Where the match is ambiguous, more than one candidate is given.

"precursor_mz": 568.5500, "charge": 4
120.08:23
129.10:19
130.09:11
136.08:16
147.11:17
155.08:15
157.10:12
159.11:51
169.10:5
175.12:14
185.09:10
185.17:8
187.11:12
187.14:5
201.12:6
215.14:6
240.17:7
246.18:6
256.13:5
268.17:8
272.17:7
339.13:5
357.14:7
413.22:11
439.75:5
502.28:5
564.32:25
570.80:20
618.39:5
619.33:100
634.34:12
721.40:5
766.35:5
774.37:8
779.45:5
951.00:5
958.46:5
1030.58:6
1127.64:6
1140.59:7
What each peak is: 120.08 = imm(F); 129.10 = y_1-H2O; 130.09 = y_1-NH3; 147.11 = y_1; 159.11 = a_2; 169.10 = b_2-H2O; 187.11 = b_2; 215.14 = y_4-NH3(2+); 246.18 = y_2; 256.13 = internal-SPA; 564.32 = y_11(2+); 634.34 = y_18(3+); 951.00 = y_18(2+); 1030.58 = y_10; 1127.64 = y_11
Putative peptide: SVPSPAFHSPHPPSEVTASIVK
Confidence: probable
Monoisotopic mass: 2270.1695 Da
Mass error: +0.6 ppm
Explained intensity: 41%
Bonds covered: 6 of 21
Protein: E3 ubiquitin-protein ligase makorin-2 (MKRN2, Q9H000)
Observed mass: 2270.171 Da
Order not shown by the fragments: S1-V2, P3-S4, P5-H11, P13-I20

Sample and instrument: The sample derives from Homo sapiens. Dissociation method: HCD.